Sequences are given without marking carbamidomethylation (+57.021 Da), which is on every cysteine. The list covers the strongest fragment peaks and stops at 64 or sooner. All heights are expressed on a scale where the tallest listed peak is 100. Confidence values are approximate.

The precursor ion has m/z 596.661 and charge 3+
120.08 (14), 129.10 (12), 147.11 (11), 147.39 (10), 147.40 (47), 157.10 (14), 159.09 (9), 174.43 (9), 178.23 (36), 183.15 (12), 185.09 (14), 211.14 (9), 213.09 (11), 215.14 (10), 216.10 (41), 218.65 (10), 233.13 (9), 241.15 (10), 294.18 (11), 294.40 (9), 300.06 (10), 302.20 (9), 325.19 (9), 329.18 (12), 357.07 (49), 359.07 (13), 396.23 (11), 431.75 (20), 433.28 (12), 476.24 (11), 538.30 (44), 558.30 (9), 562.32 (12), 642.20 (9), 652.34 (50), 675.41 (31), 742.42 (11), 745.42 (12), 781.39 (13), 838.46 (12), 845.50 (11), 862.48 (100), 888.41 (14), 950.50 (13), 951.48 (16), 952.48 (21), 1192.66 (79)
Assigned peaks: 147.11 (y1 +K), 294.18 (y2 +F), 538.30 (y4 +PF), 652.34 (y5 +N), 862.48 (y7 +PI), 431.75 (y7^2), 216.10 (b2 +TN), 329.18 (b3 +L), 742.42 (b7), 129.10 (y1-18), 325.19 (int. PIN), 120.08 (immonium F)
Match: TNLKPSTPSPINPFFK
Probability correct: 99%
PTMs: none
Chemical formula: C84H130N20O23
Bonds covered: 8 of 15
Observed mass: 1786.961 Da
Order taken from the database: T1-N2, K4-T7, P8-S9, P10-I11, P13-F14

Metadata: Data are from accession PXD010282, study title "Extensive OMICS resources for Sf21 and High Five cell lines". The study covers Spodoptera frugiperda and Trichoplusia ni. Recorded for this sample: strain: High Five; material: cells; extract: tryptic peptides, high pH reversed-phase prefractionated; method: MaxQuant Andromeda peak list, HCD FTMS. Enzyme: trypsin. These are deconvoluted peaks, so an ion of higher charge, the precursor included, can appear at its 1+ m/z.